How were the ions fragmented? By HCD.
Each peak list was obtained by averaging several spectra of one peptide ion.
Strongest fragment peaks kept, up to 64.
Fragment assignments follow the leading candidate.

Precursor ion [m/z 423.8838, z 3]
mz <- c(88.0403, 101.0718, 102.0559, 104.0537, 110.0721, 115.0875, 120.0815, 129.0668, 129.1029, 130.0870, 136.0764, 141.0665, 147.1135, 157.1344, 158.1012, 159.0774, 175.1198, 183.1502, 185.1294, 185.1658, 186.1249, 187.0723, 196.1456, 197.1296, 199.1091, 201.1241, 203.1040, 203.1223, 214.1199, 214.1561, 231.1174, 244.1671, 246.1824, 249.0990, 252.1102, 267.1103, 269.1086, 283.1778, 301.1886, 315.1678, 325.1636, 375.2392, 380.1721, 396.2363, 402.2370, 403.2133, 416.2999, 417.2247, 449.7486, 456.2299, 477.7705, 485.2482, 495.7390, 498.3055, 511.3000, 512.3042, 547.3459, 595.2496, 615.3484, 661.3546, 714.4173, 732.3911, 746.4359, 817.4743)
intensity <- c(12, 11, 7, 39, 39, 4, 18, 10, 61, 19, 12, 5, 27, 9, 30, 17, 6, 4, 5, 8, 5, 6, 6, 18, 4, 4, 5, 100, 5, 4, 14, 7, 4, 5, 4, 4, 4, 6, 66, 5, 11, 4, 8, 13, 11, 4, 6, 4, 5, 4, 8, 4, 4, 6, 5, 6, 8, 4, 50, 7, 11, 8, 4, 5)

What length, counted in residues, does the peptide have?
Peptide length = 11 residues.

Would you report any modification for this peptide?
Negative.

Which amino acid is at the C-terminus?
K (lysine).

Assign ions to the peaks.
m/z 147.1135: y(1) +K
m/z 416.2999: y(3) +LR
m/z 547.3459: y(4) +M
m/z 746.4359: y(6) +AQ
m/z 817.4743: y(7) +A
m/z 477.7705: y(8)²⁺ +H
m/z 187.0723: b(2) +DA
m/z 595.2496: b(6)
m/z 129.1029: y(1)-H2O
m/z 130.0870: y(1)-NH3
m/z 88.0403: a(1)
m/z 159.0774: a(2)
m/z 101.0718: imm Q
m/z 102.0559: imm E
m/z 104.0537: imm M
m/z 110.0721: imm H

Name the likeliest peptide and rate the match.
DAEHAAQMLRK
Reliability: 99%
Also possible: n/a

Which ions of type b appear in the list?
b2 and b6.